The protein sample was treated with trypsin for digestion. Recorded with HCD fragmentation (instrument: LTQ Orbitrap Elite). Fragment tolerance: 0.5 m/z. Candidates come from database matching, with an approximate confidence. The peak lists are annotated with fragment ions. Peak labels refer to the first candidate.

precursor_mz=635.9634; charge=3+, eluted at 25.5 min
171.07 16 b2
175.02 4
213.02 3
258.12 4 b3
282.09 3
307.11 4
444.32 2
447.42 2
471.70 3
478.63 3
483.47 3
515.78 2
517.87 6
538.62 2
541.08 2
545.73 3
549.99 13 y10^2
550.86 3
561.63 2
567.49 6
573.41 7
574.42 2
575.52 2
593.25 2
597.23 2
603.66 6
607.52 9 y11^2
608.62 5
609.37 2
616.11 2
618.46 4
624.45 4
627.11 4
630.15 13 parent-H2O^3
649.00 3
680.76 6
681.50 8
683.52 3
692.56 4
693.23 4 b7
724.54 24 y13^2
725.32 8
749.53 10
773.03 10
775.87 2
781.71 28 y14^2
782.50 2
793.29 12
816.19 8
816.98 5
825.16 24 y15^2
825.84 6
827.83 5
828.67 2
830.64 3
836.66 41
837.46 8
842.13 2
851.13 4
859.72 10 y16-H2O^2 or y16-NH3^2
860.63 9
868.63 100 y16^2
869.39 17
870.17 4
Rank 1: GLSSNSFDGRGNYSM(ox)GIK
Posterior probability: 99%
Modified residues: oxidation on M15
Chemical formula: C79H124N24O29S
Error: -0.2 ppm
Share of listed intensity explained: 47%
Backbone bonds with an ion: 6 of 17